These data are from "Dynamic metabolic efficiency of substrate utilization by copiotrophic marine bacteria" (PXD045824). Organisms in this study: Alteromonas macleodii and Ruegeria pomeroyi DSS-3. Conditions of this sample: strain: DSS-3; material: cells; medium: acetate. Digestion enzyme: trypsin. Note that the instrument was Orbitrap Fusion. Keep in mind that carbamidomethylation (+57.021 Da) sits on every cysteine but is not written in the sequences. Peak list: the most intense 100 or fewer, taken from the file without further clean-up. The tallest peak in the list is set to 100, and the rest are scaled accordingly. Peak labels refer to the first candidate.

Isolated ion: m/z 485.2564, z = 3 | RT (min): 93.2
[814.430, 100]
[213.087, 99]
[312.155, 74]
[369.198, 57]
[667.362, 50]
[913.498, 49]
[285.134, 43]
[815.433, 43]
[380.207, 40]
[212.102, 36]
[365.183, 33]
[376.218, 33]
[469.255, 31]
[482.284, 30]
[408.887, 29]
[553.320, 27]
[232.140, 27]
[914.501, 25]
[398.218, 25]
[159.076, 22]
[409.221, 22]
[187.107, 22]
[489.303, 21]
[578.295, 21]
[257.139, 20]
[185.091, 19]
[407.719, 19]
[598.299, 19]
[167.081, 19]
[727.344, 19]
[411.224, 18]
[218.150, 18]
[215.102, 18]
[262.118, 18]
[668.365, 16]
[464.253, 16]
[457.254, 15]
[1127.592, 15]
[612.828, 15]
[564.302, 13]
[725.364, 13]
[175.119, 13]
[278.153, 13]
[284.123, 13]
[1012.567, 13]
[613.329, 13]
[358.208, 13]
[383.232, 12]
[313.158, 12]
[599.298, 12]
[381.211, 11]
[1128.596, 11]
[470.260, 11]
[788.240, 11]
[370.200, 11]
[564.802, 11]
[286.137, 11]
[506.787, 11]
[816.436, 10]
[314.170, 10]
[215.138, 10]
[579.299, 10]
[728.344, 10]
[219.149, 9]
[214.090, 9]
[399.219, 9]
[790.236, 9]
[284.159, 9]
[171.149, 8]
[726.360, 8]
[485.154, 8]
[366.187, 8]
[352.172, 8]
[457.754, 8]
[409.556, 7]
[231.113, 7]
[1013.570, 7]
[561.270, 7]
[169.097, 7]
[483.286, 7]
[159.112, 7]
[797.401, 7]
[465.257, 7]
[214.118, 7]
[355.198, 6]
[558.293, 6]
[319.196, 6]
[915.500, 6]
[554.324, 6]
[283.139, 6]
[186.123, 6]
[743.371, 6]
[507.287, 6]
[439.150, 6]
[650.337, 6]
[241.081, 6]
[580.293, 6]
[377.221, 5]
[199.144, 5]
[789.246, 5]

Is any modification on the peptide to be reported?
No, nothing to report.

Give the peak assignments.
b_2 = 159.076, y_1 = 175.119, b_3-H2O = 212.102, y_2 = 232.140, int. APD = 284.123, int. PDV = 312.155, int. PDV isotope = 313.158, int. DVV = 314.170, y_3-NH3 = 352.172, y_3 = 369.198, y_3 isotope = 370.200, y_7++ = 407.719, y_11+++ = 408.887, y_11+++ isotope = 409.221, y_11+++ 2nd isotope = 409.556, int. PDVV = 411.224, y_8++ = 457.254, y_8++ isotope = 457.754, y_4 = 482.284, y_4 isotope = 483.286, y_9++ = 506.787, y_9++ isotope = 507.287, y_5 = 553.320, y_5 isotope = 554.324, int. PDVVF = 558.293, y_10++ = 564.302, y_10++ isotope = 564.802, y_11++ = 612.828, y_11++ isotope = 613.329, y_6-NH3 = 650.337, y_6 = 667.362, y_6 isotope = 668.365, y_7-NH3 = 797.401, y_7 = 814.430, y_7 isotope = 815.433, y_7 2nd isotope = 816.436, y_8 = 913.498, y_8 isotope = 914.501, y_8 2nd isotope = 915.500, y_9 = 1012.567, y_9 isotope = 1013.570, y_10 = 1127.592, y_10 isotope = 1128.596

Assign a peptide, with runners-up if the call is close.
ASAPDVVFNALHGR
Certainty: 0.99
Probably co-isolated: HFLAEEFNVSMK (3+), giving y_2 = 278.153, b_2 = 285.134, y_3 = 365.183, b_3 = 398.218, y_4 = 464.253, b_4 = 469.255, y_5 = 578.295, b_5 = 598.299, y_6 = 725.364, b_6 = 727.344